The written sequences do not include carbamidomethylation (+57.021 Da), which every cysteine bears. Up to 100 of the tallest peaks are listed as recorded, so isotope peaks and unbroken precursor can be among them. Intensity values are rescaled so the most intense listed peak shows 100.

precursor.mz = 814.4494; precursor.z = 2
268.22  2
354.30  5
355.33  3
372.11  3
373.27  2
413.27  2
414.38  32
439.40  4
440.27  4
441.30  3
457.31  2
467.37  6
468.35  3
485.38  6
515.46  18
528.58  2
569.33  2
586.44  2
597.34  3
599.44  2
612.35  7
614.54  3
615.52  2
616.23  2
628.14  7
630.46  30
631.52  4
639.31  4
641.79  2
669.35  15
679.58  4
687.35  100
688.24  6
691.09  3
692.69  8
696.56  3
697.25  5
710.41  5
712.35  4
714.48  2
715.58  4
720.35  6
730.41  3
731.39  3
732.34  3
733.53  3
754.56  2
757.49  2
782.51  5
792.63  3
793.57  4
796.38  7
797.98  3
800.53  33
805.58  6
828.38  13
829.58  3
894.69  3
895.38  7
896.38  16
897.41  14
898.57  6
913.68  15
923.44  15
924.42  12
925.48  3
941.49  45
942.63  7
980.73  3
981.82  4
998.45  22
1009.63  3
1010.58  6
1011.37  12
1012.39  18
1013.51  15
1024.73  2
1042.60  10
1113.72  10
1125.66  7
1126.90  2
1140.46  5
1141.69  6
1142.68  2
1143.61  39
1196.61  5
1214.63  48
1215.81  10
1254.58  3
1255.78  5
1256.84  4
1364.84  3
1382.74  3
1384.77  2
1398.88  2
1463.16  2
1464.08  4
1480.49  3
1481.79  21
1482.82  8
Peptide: AVNSITELIGDTPAVK
Certainty: very high
Next best: none
Mods: none; Molecular formula: C71H122N18O25; Monoisotopic mass: 1626.8829 Da; Error: +0.9 ppm; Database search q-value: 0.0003; Protein's organism: Thermaerobacillus caldiproteolyticus; Residues whose order the peaks leave open: A1-S4, P13-A14
Peak labels:
mz,ion
268.22,b3-NH3
354.30,b4-H2O
372.11,b4
414.38,y4
467.37,b5-H2O
485.38,b5
515.46,y5
569.33,b6-NH3
586.44,b6
612.35,y6-H2O
630.46,y6
631.52,y6 M+1
669.35,y7-H2O
687.35,y7
688.24,y7 M+1
697.25,b7-H2O
715.58,b7
782.51,y8-H2O
800.53,y8
828.38,b8
896.38,y9-NH3
913.68,y9
923.44,b9-H2O
941.49,b9
942.63,b9 M+1
998.45,b10
1042.60,y10
1113.72,b11
1125.66,y11-H2O
1143.61,y11
1196.61,b12-H2O
1214.63,b12
1215.81,b12 M+1
1364.84,b14-H2O
1382.74,b14
1481.79,b15
1482.82,b15 M+1

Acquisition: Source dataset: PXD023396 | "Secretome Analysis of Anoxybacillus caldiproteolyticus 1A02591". Origin (species): Thermaerobacillus caldiproteolyticus. Conditions of this sample: strain: 1A02591; material: culture supernatant (secretome); medium: casein medium (0.3% casein, 0.2% yeast extract, artificial seawater, pH 7.5); time: 12 h growth at 55°C; extract: TCA/acetone precipitated proteins, trypsin digest; genome: JAEILW000000000. The digest was prepared with trypsin. Data were collected with CID fragmentation on LTQ Orbitrap Elite. The fragment scans are low resolution (about ±0.5 m/z).